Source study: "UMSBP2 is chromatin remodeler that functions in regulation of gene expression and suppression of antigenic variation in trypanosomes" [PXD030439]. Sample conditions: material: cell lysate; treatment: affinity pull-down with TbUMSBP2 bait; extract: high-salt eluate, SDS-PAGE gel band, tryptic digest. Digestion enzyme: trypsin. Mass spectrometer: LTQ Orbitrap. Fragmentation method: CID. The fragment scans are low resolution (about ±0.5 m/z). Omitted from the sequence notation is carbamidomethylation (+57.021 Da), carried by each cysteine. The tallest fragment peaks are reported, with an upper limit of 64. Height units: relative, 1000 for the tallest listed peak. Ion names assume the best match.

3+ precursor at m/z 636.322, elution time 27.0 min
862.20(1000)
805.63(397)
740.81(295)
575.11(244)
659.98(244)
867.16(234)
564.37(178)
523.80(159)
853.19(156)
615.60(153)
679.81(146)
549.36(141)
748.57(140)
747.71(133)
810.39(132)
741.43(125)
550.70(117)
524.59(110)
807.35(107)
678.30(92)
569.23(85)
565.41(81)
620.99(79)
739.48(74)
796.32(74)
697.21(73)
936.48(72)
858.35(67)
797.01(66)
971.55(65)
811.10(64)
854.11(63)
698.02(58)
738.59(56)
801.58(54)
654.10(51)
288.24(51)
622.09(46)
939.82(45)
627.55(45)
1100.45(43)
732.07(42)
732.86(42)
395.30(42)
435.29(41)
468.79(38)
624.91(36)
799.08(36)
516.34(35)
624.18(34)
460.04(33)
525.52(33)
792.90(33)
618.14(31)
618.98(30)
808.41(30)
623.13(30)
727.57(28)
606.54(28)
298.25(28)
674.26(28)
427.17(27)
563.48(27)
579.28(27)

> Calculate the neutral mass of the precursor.
It comes to 1905.944 Da, via (m/z − 1.00728) × 3.

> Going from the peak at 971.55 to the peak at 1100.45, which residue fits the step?
Here the gap is 128.90, a match for glutamate (E) with its residue mass of 129.04.

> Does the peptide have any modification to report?
Reportable modification: yes; oxidation on M14.

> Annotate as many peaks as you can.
{"288.24": "y2", "435.29": "y3", "549.36": "y4", "678.30": "y5", "807.35": "y6", "936.48": "y7", "740.81": "y12++", "805.63": "y13++", "862.20": "y14++", "575.11": "y14+++", "298.25": "b3", "971.55": "b9", "1100.45": "b10", "550.70": "b10++", "615.60": "b11++", "679.81": "b12++", "810.39": "b14++", "867.16": "b15++", "808.41": "y6 isotope"}

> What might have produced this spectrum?
ALLESDKTLEEENM(ox)IR
Probability correct: 99%